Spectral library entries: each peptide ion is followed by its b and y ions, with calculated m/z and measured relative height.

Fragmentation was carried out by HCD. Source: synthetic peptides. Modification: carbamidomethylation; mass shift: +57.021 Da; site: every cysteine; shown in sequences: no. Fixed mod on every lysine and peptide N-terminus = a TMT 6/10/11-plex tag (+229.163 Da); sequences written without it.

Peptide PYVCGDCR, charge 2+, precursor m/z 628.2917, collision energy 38
175.119|26 [y1]
335.150|100 [y2]
490.286|16 [b2]
507.198|2 [y4]
589.355|14 [b3]
667.229|5 [y5]
749.385|5 [b4]
766.297|4 [y6]
806.407|2 [b5]
921.434|36 [b6]
929.360|4 [y7]

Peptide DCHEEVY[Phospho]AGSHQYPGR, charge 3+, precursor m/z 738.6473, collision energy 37
175.119|17 [y1]
321.647|24 [b3++]
329.193|35 [y3]
345.197|11 [b1]
379.191|15 [y6++]
386.168|44 [b4++]
422.707|4 [y7++]
450.690|100 [b5++]
486.736|10 [y9++]
492.257|21 [y4]
500.224|22 [b6++]
505.228|10 [b2]
620.315|23 [y5]
621.739|22 [b7++]
642.287|11 [b3]
685.768|6 [b9++]
757.374|13 [y6]
771.329|11 [b4]
797.813|7 [b11++]
861.843|10 [b12++]
900.372|18 [b5]
901.427|31 [y8]
972.465|24 [y9]
1215.494|13 [y10]

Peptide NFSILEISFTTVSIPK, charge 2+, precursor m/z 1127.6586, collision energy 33
344.213|9 [b1]
376.276|5 [y1]
473.328|100 [y2]
491.282|5 [b2]
578.314|13 [b3]
586.413|7 [y3]
673.445|12 [y4]
691.398|18 [b4]
772.513|5 [y5]
804.482|15 [b5]
873.561|5 [y6]
933.524|32 [b6]
974.608|6 [y7]
1046.608|19 [b7]
1121.677|6 [y8]
1133.640|10 [b8]
1208.709|8 [y9]
1280.709|3 [b9]
1321.793|5 [y10]
1381.756|4 [b10]
1450.835|4 [y11]
1563.920|4 [y12]
1581.873|2 [b12]

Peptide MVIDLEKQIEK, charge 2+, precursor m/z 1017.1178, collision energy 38
361.211|94 [b1]
376.276|69 [y1]
460.279|78 [b2]
505.318|34 [y2]
552.363|17 [y5++]
573.363|28 [b3]
616.884|4 [y6++]
618.402|25 [y3]
644.391|9 [b7++]
673.426|49 [y7++]
688.390|100 [b4]
708.420|21 [b8++]
730.940|9 [y8++]
746.461|27 [y4]
764.962|6 [b9++]
787.482|8 [y9++]
801.474|19 [b5]
829.484|10 [b10++]
837.016|8 [y10++]
930.517|26 [b6]
1103.719|21 [y5]
1232.761|14 [y6]
1287.775|15 [b7]
1345.846|25 [y7]
1415.833|18 [b8]
1460.872|16 [y8]
1528.917|7 [b9]
1573.957|13 [y9]
1657.960|6 [b10]
1673.025|6 [y10]

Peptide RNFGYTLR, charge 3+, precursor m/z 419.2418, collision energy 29
175.119|78 [y1]
193.639|22 [b1++]
195.129|3 [y3++]
250.661|26 [b2++]
276.661|6 [y4++]
288.203|16 [y2]
324.195|4 [b3++]
352.706|11 [b4++]
378.706|2 [y6++]
386.271|2 [b1]
389.251|62 [y3]
434.237|29 [b5++]
484.761|100 [b6++]
541.303|45 [b7++]
552.314|50 [y4]
609.336|68 [y5]
704.404|2 [b4]
756.404|19 [y6]
867.467|3 [b5]
870.447|9 [y7]
968.515|8 [b6]